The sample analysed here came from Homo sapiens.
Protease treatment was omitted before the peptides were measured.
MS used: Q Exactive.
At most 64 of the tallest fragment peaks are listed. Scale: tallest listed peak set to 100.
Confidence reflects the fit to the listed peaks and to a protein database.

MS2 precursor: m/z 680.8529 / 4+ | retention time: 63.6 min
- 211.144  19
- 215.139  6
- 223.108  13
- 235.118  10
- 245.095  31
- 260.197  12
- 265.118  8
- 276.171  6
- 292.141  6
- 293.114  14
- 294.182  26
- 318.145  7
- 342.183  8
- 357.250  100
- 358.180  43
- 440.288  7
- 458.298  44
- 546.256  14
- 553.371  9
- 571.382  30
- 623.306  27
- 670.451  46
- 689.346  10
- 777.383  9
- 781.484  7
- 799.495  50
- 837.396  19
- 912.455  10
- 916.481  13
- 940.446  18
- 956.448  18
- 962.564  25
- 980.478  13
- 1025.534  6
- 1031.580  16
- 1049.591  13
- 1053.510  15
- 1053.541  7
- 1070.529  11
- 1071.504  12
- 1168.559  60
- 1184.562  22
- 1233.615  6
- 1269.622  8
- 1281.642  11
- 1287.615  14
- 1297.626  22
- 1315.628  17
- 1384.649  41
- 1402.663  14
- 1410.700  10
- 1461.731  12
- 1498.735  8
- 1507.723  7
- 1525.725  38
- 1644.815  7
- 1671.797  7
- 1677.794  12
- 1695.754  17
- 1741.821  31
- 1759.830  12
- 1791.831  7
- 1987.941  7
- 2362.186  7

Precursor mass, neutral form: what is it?
Evaluating 4 × (m/z − 1.00728) gives 2719.382 Da.

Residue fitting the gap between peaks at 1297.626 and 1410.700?
The spacing comes out at 113.074. That corresponds to leucine or isoleucine (L/I), residue mass 113.084.

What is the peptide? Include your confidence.
1. M(+15.99)PLPPHPGHPGYINFSYEVLTPLK - 99%

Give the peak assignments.
260.197,y2
357.250,y3
458.298,y4
571.382,y5
670.451,y6
799.495,y7
962.564,y8
1049.591,y9
245.095,b2
358.180,b3
689.346,b6
980.478,b9
1297.626,b12
1410.700,b13
440.288,y4-H2O
553.371,y5-H2O
781.484,y7-H2O
1031.580,y9-H2O
294.182,b3-CH4SO
916.481,b9-CH4SO
1233.615,b12-CH4SO
1507.723,b14-NH3
1741.821,b16-NH3
1269.622,a12
211.144,PL internal
215.139,LT internal
235.118,PH internal
265.118,YE-CO internal
292.141,HPG internal
293.114,YE internal
318.145,PGY internal
623.306,PPHPGH internal

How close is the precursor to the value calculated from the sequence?
The m/z calculates to 680.8531, so the error is -0.3 ppm.

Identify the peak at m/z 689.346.
m/z 689.346: b6, the first 6 residues (MPLPPH), charge 1+.

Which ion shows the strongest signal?
m/z 357.250 corresponds to y3, i.e. the last 3 residues (PLK), charge 1+.

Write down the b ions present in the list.
b2, b3, b6, b9, b12 and b13.